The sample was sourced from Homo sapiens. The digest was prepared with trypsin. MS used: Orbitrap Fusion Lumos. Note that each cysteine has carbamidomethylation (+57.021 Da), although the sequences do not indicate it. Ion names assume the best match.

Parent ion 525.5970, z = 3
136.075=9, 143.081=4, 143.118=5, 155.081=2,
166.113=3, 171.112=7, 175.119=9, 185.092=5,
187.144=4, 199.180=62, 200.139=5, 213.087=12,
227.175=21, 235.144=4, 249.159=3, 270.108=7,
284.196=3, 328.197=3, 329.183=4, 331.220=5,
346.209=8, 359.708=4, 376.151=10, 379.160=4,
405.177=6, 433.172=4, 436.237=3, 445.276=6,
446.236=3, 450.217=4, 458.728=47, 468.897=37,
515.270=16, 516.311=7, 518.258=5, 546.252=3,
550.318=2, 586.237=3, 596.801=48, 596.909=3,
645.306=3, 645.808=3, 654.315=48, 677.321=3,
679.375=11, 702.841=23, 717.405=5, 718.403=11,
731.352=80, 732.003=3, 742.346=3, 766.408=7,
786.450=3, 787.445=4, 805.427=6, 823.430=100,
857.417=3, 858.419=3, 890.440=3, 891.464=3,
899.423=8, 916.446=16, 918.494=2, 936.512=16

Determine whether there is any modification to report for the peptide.
No, there is none to report.

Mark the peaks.
175.119 (y1), 331.220 (y2), 166.113 (y2++), 916.446 (y7), 458.728 (y7++), 515.270 (y8++), 596.801 (y9++), 654.315 (y10++), 702.841 (y11++), 468.897 (y11+++), 731.352 (y12++), 171.112 (b2), 546.252 (b5), 899.423 (y7-NH3), 450.217 (y7-NH3++), 645.306 (y10-H2O++), 645.808 (y10-NH3++), 143.118 (a2), 518.258 (a5), 155.081 (int. GP), 185.092 (int. PD-CO), 213.087 (int. PD), 270.108 (int. GPD), 376.151 (int. PDY), 433.172 (int. GPDY), 586.237 (int. PTEEE), 136.075 (Y immonium)

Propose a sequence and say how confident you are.
IGPDYIPTEEERR (confidence 99%)